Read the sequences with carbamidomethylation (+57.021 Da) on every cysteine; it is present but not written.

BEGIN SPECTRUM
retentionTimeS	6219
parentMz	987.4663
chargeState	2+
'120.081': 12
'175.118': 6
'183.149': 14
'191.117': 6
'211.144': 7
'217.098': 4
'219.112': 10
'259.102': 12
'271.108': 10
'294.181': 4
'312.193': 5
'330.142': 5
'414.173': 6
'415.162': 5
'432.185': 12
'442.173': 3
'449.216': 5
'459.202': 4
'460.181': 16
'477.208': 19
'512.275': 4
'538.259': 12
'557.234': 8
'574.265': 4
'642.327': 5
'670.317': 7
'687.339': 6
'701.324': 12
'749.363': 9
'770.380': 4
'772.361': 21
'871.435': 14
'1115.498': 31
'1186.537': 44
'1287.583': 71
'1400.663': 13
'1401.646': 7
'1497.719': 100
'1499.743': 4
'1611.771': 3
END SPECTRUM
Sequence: FASGNPITAEDVAYSFER
How sure: 0.99
Other contenders: none found
PTMs: none
Error: +0.7 ppm
Assigned peaks: 1497.719 y13 | 1287.583 y11 | 1186.537 y10 | 1115.498 y9 | 772.361 y6 | 477.208 b5 | 460.181 b5-NH3 | 871.435 y7 | 183.149 PI-CO internal | 1400.663 y12 | 701.324 y5 | 120.081 immonium F | 538.259 y4 | 259.102 SGN internal | 219.112 b2 | 749.363 y13++ | 557.234 b6-NH3 | 670.317 b7-NH3 | 211.144 PI internal | 191.117 a2 | 175.118 y1 | 687.339 b7 | 312.193 PIT internal | 330.142 ASGN internal | 449.216 a5 | 574.265 b6 | 770.380 b8-H2O | 294.181 PIT-H2O internal | 512.275 PITAE internal | 459.202 b5-H2O | 1611.771 y14

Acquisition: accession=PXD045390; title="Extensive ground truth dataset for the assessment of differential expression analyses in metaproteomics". The digesting enzyme was trypsin. Run on Orbitrap Exploris 480, fragmented with HCD.